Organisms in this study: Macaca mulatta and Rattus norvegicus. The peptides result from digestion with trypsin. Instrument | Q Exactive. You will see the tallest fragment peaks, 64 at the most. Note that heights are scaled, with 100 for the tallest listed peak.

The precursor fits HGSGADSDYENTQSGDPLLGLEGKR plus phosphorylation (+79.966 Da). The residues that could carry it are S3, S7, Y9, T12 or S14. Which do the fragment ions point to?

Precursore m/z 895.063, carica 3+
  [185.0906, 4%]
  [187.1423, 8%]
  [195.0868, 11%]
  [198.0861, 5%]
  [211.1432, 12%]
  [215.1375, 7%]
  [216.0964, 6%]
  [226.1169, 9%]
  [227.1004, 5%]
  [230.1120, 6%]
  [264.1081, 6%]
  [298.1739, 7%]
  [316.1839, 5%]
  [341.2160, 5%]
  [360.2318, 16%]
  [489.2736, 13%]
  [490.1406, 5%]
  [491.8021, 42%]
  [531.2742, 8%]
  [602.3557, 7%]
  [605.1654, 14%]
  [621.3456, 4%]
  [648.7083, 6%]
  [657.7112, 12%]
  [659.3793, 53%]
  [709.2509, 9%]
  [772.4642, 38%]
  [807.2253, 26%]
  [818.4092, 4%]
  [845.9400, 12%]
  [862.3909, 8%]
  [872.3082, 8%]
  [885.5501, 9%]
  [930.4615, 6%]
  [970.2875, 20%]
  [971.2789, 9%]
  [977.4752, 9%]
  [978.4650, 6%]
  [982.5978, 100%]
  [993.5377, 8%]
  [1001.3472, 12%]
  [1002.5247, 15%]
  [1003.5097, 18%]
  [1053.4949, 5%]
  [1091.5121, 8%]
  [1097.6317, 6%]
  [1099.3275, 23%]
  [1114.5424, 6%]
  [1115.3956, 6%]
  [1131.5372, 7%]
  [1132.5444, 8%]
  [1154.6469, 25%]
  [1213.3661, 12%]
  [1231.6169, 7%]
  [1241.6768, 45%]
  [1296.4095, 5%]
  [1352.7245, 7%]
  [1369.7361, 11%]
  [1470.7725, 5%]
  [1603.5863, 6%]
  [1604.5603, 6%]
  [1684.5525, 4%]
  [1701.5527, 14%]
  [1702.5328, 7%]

S3 carries the modification: HGS[Phospho]GADSDYENTQSGDPLLGLEGKR. b5+ at 490.1406 and b6+ at 605.1654 can be matched with the modification on S3, but not with it on S7. It is S3, and not Y9, that fits b5+ at 490.1406, b6+ at 605.1654 and b8+ at 807.2253. The signal assigned to b8+ at 807.2253, b9+ at 970.2875 and b10+ at 1099.3275 is compatible with S3 and not with T12.

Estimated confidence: 98%
Peaks accounted for: {"y3+": 360.2318, "y4+": 489.2736, "y5+": 602.3557, "y6+": 659.3793, "y7+": 772.4642, "y8+": 885.5501, "y9+": 982.5978, "y9++": 491.8021, "y10+": 1097.6317, "y11+": 1154.6469, "y12+": 1241.6768, "y12++": 621.3456, "y13+": 1369.7361, "y14+": 1470.7725, "b2+": 195.0868, "b5+": 490.1406, "b6+": 605.1654, "b8+": 807.2253, "b9+": 970.2875, "b10+": 1099.3275, "b11+": 1213.3661, "b12++": 657.7112, "b16+": 1701.5527, "y13-NH3+": 1352.7245, "y17-NH3++": 930.4615, "b3-H3PO4+": 264.1081, "b8-H3PO4+": 709.2509, "b9-H3PO4+": 872.3082, "b10-H3PO4+": 1001.3472, "b11-H3PO4+": 1115.3956, "b12-H2O+": 1296.4095, "b12-H2O++": 648.7083, "b16-H3PO4+": 1603.5863, "precursor-H3PO4+++": 862.3909, "internal NT-H2O": 198.0861, "internal PL": 211.1432, "internal NT": 216.0964, "internal TQ": 230.1120}